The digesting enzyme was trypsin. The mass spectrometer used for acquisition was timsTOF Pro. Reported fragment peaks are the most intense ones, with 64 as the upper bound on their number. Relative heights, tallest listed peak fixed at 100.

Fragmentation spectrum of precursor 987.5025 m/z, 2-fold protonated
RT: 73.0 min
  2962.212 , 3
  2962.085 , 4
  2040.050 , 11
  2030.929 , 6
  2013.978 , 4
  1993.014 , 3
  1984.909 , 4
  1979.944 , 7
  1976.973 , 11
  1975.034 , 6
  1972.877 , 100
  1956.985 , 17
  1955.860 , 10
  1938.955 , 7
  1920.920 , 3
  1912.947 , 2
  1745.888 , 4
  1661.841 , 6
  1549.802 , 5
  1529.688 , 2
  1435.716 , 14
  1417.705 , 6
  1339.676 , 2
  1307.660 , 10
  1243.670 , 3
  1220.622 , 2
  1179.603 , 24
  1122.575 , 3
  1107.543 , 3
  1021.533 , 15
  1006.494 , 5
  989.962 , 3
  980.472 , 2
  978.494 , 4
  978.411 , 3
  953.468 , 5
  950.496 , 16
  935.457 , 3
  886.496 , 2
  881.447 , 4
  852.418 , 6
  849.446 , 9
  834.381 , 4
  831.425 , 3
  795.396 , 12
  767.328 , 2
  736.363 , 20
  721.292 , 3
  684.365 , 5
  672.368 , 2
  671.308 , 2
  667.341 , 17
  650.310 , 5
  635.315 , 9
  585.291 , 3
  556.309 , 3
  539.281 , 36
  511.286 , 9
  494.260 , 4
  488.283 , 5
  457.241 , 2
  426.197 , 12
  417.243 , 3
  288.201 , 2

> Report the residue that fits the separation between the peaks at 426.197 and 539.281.
It works out to 113.084, which fits leucine or isoleucine (L/I) (residue mass 113.084).

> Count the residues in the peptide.
Residue count: 18.

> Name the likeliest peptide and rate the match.
(pyro)-QVTNLQQGTATLTM(ox)AEIR (99%)

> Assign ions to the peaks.
288.201 -> y2+, 417.243 -> y3+, 488.283 -> y4+, 635.315 -> y5+, 736.363 -> y6+, 849.446 -> y7+, 950.496 -> y8+, 1021.533 -> y9+, 1122.575 -> y10+, 1179.603 -> y11+, 1307.660 -> y12+, 1435.716 -> y13+, 426.197 -> b4+, 539.281 -> b5+, 667.341 -> b6+, 795.396 -> b7+, 852.418 -> b8+, 953.468 -> b9+, 1339.676 -> b13+, 672.368 -> y6-CH4SO+, 886.496 -> y8-CH4SO+, 1417.705 -> y13-H2O+, 1745.888 -> y16-H2O+, 650.310 -> b6-NH3+, 935.457 -> b9-H2O+, 1006.494 -> b10-H2O+, 1107.543 -> b11-H2O+, 1220.622 -> b12-H2O+, 511.286 -> a5+, 978.494 -> parent-H2O++, 457.241 -> internal-TNLQ

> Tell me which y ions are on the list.
y2, y3, y4, y5, y6, y7, y8, y9, y10, y11, y12 and y13.

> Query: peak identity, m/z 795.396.
The ion observed at m/z 795.396 is b7+. It represents the first 7 residues (QVTNLQQ), charge 1+.